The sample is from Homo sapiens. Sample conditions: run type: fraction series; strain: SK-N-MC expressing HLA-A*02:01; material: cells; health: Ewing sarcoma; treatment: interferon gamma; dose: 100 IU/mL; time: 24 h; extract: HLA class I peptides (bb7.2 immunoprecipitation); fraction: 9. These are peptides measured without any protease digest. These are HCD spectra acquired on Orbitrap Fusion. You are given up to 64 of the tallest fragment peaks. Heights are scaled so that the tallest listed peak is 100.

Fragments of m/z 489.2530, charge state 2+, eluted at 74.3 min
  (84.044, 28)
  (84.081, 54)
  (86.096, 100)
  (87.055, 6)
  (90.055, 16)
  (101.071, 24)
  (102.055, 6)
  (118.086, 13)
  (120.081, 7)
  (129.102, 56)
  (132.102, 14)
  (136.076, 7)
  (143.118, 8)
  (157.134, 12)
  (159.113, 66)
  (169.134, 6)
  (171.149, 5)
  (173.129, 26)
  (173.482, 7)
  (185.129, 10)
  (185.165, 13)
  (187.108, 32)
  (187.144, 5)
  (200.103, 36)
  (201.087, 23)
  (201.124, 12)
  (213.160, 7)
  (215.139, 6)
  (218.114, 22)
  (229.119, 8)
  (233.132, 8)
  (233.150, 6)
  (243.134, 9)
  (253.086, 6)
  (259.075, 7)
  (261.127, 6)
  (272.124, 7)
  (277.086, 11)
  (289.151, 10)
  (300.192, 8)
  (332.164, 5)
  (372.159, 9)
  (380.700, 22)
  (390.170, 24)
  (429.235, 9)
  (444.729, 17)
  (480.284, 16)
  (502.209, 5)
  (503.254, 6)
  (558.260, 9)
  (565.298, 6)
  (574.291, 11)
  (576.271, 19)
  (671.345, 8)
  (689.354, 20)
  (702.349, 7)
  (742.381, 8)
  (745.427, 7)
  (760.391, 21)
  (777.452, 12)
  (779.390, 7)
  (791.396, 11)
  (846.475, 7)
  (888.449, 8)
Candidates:
1) SVLEM(+15.99)IAQA (confidence 99%)
Modified residues: oxidation on M5 | Formula: C41H72N10O15S | Calculated monoisotopic mass: 976.4899 Da | Cleavages seen: 7 of 8 | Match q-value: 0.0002 | Protein's organism: Homo sapiens | Order not fixed by the main ion series: S1-V2
Assignments:
mz,ion
84.04,immonium E-H2O
86.10,immonium L/I
90.06,y1
101.07,immonium Q
102.06,immonium E
157.13,int(IA-CO)
159.11,a2
185.13,int(IA)
185.17,int(VL-CO)
187.11,b2
200.10,y2-H2O
201.09,y2-NH3
213.16,int(VL)
215.14,int(LE-CO)
218.11,y2
233.13,int(M(+15.99)I-CO)
243.13,int(LE)
259.08,int(EM(+15.99)-H2O)
261.13,int(M(+15.99)I)
272.12,y3-NH3
277.09,int(EM(+15.99))
289.15,y3
300.19,b3
332.16,int(M(+15.99)IA)
372.16,int(LEM(+15.99)-H2O)
390.17,int(LEM(+15.99))
429.24,b4
503.25,int(LEM(+15.99)I)
558.26,b5-H2O
576.27,b5
671.35,b6-H2O
689.35,b6
742.38,b7-H2O
760.39,b7
791.40,y7
888.45,b8